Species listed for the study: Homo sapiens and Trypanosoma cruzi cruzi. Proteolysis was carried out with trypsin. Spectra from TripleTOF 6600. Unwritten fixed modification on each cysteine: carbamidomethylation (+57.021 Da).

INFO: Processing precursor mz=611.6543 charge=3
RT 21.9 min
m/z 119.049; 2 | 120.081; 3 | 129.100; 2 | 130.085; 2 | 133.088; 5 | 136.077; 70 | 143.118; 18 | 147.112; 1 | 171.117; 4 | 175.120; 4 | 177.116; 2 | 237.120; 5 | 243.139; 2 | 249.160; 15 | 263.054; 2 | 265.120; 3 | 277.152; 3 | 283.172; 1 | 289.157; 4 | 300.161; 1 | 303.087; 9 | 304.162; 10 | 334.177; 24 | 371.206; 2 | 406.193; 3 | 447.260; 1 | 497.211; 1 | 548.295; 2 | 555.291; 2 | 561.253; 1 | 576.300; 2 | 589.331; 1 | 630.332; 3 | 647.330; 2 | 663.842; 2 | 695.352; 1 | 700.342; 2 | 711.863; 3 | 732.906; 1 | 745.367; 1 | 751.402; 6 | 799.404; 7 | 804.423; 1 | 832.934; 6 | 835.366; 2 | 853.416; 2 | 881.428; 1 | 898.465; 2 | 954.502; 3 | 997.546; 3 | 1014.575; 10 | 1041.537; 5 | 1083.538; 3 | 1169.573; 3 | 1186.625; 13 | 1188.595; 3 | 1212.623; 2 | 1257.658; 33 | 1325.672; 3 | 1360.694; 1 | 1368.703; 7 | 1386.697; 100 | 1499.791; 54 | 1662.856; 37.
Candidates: {"GLYLEAGDVVVRQEER": "very strong, 99%"}
Formula: C79H129N23O27
Calculated monoisotopic mass: 1831.9428 Da
Mass error: -1.0 ppm
Share of listed intensity explained: 76%
Cleavages seen: 9 of 15
From protein: Mucin-2 (MUC2, Q02817)
Protein positions: 724-739
Organism: Homo sapiens
Fragment ions:
| m/z | ion |
|---|---|
| 175.120 | y1 |
| 304.162 | y2 |
| 561.253 | y4 |
| 1014.575 | y8 |
| 1186.625 | y10 |
| 1257.658 | y11 |
| 1386.697 | y12 |
| 1499.791 | y13 |
| 1662.856 | y14 |
| 334.177 | b3 |
| 447.260 | b4 |
| 576.300 | b5 |
| 647.330 | b6 |
| 700.342 | y5-NH3 |
| 799.404 | y6-NH3 |
| 898.465 | y7-NH3 |
| 997.546 | y8-NH3 |
| 1169.573 | y10-NH3 |
| 1368.703 | y12-H2O |
| 143.118 | a2 |
| 136.077 | imm(Y) |